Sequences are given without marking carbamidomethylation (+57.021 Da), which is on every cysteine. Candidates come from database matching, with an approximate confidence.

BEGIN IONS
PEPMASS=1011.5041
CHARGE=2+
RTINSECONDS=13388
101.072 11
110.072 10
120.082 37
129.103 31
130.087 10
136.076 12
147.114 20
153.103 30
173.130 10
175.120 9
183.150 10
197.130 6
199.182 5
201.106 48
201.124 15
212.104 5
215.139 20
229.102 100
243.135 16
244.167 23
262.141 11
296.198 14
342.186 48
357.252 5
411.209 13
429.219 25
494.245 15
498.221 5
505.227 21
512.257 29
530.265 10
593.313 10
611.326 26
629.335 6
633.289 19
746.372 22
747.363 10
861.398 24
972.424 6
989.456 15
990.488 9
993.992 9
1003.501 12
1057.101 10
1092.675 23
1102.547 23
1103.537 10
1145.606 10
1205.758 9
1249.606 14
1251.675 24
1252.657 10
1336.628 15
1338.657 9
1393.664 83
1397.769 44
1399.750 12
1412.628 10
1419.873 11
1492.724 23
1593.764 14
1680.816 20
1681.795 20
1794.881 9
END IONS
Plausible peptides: {"PMLSTVGSFLQDLQNEDK": "very strong, 99%"}
PTMs: none; Chemical formula: C87H140N22O31S; Precursor error: +8.0 ppm; Species: Homo sapiens; Precursor neutral mass: 2020.994 Da; Stretches of unproven order: P1-M2, N15-E16
Peak identities:
y1: 147.11
y2: 262.14
y4: 505.23
y5: 633.29
y6: 746.37
y7: 861.40
y8: 989.46
y9: 1102.55
y10: 1249.61
y11: 1336.63
y12: 1393.66
y13: 1492.72
y14: 1593.76
y15: 1680.82
b2: 229.10
b3: 342.19
b4: 429.22
b5: 530.27
b6: 629.34
y1-H2O: 129.10
y1-NH3: 130.09
y8-NH3: 972.42
b4-H2O: 411.21
b5-H2O: 512.26
b6-H2O: 611.33
a2: 201.11
internal-LS-CO: 173.13
internal-LS: 201.12
Q immonium: 101.07
F immonium: 120.08

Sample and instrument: The sample was sourced from Homo sapiens. The sample: material: cell line; clinical group: cervical cancer; strain: ME180C13. Digestion was done with trypsin. The spectra were recorded with HCD fragmentation.